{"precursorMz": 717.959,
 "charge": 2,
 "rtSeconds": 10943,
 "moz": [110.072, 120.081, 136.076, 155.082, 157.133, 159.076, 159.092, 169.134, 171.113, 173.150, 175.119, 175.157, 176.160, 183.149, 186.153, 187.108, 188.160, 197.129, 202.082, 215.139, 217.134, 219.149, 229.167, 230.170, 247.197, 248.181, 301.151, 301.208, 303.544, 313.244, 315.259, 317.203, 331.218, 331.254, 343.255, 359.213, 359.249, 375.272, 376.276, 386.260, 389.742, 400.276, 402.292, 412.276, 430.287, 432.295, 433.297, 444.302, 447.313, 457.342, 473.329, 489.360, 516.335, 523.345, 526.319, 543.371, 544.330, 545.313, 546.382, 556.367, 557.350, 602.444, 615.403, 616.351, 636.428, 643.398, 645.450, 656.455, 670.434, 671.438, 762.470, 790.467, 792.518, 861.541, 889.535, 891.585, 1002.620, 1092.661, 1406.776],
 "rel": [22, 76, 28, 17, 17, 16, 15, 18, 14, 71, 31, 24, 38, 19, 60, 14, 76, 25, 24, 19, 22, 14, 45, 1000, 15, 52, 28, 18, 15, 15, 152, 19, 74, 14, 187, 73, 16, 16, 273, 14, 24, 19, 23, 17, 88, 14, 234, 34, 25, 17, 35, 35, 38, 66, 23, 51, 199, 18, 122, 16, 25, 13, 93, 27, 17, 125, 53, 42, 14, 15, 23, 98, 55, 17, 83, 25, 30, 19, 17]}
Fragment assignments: 230.170 (intact tag), 376.276 (y1+), 433.297 (y2+), 544.330 (b3+), 343.255 (b1+), 315.259 (a1+), 643.398 (b4+), 546.382 (y3+), 790.467 (b5+), 615.403 (a4+), 430.287 (b2+), 889.535 (b6+), 120.081 (Imm-F), 792.518 (y5+), 645.450 (y4+), 516.335 (a3+), 1002.620 (b7+), 301.151 (internal SNV), 891.585 (y6+), 202.082 (internal SN), 402.292 (a2+), 762.470 (a5+), 526.319 (b3-H2O+), 1092.661 (y8+), 412.276 (b2-H2O+), 861.541 (a6+), 359.249 (y1-NH3+), 171.113 (internal IG)
Shortlist: {"(+229.16)-LSNVFVIGK(+229.16)": "99%"}
Modified residues: a TMT 6/10/11-plex tag on the N-terminus and a TMT 6/10/11-plex tag on K9
Molecular formula: C62[13C]8H117N13[15N]2O16
Calculated mass: 1433.9012 Da
Explained intensity: 69%
Cleavages seen: 8 of 8
Residues the ladder does not order: none

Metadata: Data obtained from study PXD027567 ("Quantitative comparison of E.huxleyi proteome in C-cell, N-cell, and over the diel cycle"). The sample material stems from Emiliania huxleyi. Enzyme: trypsin. Run on Q Exactive HF, fragmented with HCD.